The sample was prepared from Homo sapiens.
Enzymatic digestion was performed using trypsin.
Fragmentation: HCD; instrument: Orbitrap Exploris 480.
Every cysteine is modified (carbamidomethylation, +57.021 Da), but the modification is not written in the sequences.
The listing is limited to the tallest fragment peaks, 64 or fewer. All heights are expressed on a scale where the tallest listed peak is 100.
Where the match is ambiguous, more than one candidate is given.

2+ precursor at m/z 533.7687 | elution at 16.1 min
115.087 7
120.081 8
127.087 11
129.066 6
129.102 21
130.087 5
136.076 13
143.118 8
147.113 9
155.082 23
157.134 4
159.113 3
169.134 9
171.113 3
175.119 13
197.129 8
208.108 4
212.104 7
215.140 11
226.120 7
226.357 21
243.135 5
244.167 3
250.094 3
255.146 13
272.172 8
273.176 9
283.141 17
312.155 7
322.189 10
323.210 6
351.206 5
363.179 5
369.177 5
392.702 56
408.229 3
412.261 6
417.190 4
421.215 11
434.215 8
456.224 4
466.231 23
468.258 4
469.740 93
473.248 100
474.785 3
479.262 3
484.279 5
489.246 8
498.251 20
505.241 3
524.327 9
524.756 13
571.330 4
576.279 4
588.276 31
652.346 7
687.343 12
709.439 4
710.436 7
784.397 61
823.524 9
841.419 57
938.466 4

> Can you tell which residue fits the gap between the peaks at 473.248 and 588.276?
gap=115.028; residue=aspartate (D); residue mass=115.027

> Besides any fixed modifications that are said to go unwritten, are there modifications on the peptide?
No, nothing to report.

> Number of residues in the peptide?
The peptide has 11 residues.

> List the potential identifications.
AGPGPVDPSNR (near certain)

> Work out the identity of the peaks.
473.248 y4 | 469.740 y9++ | 784.397 y7 | 841.419 y8 | 392.702 y7++ | 588.276 y5 | 155.082 internal GP | 466.231 internal PGPVD | 498.251 y10++ | 283.141 b4 | 175.119 y1 | 255.146 a4 | 687.343 y6 | 421.215 y8++ | 127.087 internal GP-CO | 169.134 internal PV-CO | 489.246 y10-H2O++ | 197.129 internal PV | 212.104 internal GPG | 312.155 internal PVD | 226.120 b3 | 129.066 b2 | 351.206 internal PGPV | 369.177 internal GPVD | 938.466 y9 | 208.108 b3-H2O | 576.279 b7-H2O | 456.224 y4-NH3 | 479.262 b6

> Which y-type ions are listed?
y1, y4, y5, y6, y7, y8, y9 and y10.